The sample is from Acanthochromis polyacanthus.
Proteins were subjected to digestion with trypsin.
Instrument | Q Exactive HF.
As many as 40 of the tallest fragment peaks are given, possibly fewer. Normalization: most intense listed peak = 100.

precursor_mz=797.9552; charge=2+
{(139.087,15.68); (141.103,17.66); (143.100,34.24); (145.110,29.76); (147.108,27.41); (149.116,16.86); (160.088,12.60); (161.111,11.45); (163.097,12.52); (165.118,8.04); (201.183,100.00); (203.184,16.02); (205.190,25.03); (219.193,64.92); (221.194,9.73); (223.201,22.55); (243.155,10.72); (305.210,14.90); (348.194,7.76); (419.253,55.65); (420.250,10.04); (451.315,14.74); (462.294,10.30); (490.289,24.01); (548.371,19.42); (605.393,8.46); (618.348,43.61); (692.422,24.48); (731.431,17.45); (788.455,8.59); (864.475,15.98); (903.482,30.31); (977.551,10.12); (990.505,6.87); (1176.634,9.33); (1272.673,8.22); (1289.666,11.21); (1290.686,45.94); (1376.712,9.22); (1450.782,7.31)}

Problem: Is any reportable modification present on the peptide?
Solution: Yes, this peptide has an iTRAQ 8-plex tag on the N-terminus and an iTRAQ 8-plex tag on K10.

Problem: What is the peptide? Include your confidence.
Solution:
* (+304.21)-NAQLGDSGPK(+304.21) | confident

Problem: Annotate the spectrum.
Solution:
305.210  tag ion
419.253  b1
451.315  y1
462.294  a2
490.289  b2
548.371  y2
605.393  y3
618.348  b3
692.422  y4
731.431  b4
788.455  b5
864.475  y6
903.482  b6
977.551  y7
990.505  b7
1176.634  y9

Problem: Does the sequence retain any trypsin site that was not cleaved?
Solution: None were missed.

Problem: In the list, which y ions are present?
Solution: y1, y2, y3, y4, y6, y7 and y9.

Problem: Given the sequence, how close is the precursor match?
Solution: Using the theoretical m/z of 797.9541, one obtains an error of +1.4 ppm.

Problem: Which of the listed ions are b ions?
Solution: b1, b2, b3, b4, b5, b6 and b7.